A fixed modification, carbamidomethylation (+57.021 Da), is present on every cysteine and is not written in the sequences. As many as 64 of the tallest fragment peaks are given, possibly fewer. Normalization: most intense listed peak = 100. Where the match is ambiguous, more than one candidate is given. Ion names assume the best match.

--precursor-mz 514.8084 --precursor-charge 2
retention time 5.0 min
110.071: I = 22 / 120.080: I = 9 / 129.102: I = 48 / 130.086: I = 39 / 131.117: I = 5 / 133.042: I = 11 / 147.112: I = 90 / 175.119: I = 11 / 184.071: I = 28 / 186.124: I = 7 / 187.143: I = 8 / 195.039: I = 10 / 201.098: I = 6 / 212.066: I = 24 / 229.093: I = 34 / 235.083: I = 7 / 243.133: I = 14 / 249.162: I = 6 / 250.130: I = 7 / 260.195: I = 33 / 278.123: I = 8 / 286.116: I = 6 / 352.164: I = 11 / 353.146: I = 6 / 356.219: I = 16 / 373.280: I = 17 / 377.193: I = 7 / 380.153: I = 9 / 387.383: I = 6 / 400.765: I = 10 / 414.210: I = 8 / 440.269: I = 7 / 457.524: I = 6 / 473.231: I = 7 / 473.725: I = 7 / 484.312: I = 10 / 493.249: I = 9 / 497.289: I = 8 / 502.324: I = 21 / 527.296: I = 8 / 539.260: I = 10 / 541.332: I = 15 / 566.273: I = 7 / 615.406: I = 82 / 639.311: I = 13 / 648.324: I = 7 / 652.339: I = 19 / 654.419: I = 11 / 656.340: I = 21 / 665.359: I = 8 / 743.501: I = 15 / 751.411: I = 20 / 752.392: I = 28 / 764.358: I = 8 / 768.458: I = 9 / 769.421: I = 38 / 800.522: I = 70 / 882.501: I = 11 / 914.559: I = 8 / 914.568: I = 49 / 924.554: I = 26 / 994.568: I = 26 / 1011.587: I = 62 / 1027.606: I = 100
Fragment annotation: y1-18 129.102, y1-17 130.086, y1 147.112, int(GK) 186.124, a2 201.098, b2-17 212.066, b2 229.093, int(IE) 243.133, y2 260.195, b3 286.116, int(IEL) 356.219, y3 373.280, y7(2+) 400.765, b4 414.210, y4-18 484.312, y4 502.324, b5 527.296, y5 615.406, b6-17 639.311, b6 656.340, y6 743.501, b7-18 751.411, b7-17 752.392, b7 769.421, y7 800.522, b8 882.501, y8 914.568
Match: NNGKIELIK (very high)
Modified residues: none | Calculated monoisotopic mass: 1027.6026 Da | Precursor error: -0.3 ppm | Share of listed intensity explained: 58% | Bonds covered: 8 of 8 | Measured neutral mass: 1027.602 Da

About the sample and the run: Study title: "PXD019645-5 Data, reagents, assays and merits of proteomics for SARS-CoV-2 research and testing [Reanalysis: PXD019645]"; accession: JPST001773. The protease used was trypsin. Spectrometer: Orbitrap Fusion Lumos.